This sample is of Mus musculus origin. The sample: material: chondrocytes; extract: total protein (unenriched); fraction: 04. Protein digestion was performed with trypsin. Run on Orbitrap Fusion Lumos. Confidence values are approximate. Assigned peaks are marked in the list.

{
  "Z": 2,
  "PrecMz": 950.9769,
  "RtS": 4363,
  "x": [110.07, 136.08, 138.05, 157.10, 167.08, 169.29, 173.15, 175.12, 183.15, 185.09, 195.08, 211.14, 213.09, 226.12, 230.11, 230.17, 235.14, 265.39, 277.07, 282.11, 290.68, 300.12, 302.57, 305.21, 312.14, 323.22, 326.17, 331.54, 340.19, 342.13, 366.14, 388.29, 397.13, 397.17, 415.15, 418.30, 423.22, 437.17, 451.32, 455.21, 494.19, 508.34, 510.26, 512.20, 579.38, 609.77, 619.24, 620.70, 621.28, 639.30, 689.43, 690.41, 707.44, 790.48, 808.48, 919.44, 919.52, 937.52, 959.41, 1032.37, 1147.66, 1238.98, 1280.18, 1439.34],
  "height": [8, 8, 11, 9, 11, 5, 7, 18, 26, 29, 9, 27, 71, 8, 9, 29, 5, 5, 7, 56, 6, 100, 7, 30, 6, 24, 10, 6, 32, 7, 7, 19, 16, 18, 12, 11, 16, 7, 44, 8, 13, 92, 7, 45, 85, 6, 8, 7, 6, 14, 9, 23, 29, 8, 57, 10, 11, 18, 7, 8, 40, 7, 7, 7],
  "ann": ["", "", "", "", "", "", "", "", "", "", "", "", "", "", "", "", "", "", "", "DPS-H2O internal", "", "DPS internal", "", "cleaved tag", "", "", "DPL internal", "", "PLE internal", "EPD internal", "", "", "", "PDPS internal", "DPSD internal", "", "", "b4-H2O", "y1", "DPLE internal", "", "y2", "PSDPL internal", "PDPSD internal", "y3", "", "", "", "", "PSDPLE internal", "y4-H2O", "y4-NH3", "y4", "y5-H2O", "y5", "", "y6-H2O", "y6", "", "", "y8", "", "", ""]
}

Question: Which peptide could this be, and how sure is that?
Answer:
- (+42.01)-AEPDPSDPLETQAGK(+304.21): 0.99

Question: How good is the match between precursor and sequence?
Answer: Compared with the calculated m/z (950.9766), the error amounts to +0.3 ppm.

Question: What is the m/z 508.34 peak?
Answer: The ion y2 accounts for m/z 508.34: the last 2 residues (GK), charge 1+.

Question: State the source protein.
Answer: NAD-dependent protein deacetylase sirtuin-2 (Sirt2, Q8VDQ8), residues 2 to 16.

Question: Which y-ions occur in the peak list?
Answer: y1, y2, y3, y4, y5, y6 and y8.